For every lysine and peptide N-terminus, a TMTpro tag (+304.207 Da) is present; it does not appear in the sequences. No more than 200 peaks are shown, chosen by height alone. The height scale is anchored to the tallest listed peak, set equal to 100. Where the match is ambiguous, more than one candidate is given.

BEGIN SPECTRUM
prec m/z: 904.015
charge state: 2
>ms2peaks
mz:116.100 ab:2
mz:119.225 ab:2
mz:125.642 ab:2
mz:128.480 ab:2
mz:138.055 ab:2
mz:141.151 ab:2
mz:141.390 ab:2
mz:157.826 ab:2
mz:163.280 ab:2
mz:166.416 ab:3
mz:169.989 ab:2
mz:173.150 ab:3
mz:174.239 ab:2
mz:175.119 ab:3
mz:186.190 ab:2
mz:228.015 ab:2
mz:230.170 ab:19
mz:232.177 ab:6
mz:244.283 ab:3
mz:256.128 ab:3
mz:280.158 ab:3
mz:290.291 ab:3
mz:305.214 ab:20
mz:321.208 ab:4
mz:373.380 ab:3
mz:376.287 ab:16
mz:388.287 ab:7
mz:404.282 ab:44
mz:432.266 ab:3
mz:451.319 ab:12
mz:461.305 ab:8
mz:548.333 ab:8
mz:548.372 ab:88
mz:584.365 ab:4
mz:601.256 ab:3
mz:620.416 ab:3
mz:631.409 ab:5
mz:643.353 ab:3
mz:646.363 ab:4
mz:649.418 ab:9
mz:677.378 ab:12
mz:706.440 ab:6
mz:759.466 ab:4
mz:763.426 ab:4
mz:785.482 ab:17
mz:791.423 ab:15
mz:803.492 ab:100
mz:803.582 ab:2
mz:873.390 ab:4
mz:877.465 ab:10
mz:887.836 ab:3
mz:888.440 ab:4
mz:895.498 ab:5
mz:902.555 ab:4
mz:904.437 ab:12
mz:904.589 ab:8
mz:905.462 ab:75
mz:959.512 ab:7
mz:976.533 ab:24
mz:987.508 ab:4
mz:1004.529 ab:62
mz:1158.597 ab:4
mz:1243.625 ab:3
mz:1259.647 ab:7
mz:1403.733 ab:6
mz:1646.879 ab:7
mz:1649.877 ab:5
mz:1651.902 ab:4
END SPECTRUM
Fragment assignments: int PGT (256.13) | whole tag (305.21) | a1 (376.29) | b1 (404.28) | y1 (451.32) | b2 (461.31) | b3 (548.33) | y2 (548.37) | y3-H2O (631.41) | y3 (649.42) | b4 (677.38) | y4 (706.44) | a5 (763.43) | y5-H2O (785.48) | b5 (791.42) | y5 (803.49) | b6-NH3 (888.44) | p-NH3++ (895.50) | a7 (976.53) | b7-NH3 (987.51) | b7 (1004.53) | b9 (1158.60) | b10 (1259.65) | y11 (1403.73)
Suggested sequence: VGSENNVPGTPK
Certainty: 99%
Elemental formula: C66[13C]14H133N17[15N]4O25 | Monoisotopic mass: 1806.0133 Da | Matched intensity: 66% | Bond coverage: 10 of 11 | Protein: Integrin alpha-X (Itgax, Q9QXH4) | Protein's organism: Mus musculus | Observed mass: 1806.015 Da | Residues the ladder does not order: N6-V7

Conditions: Sampled organism(s): Mus musculus. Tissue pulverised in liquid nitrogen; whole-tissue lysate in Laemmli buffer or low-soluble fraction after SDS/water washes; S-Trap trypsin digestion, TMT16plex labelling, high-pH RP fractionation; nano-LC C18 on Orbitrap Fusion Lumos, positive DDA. Recorded for this sample: strain: C57BL/6J; genotype: wild type; mixed in run: ages 6, 15, 24 and 30 months. The proteins underwent trypsin digestion. Spectra from Orbitrap Fusion Lumos.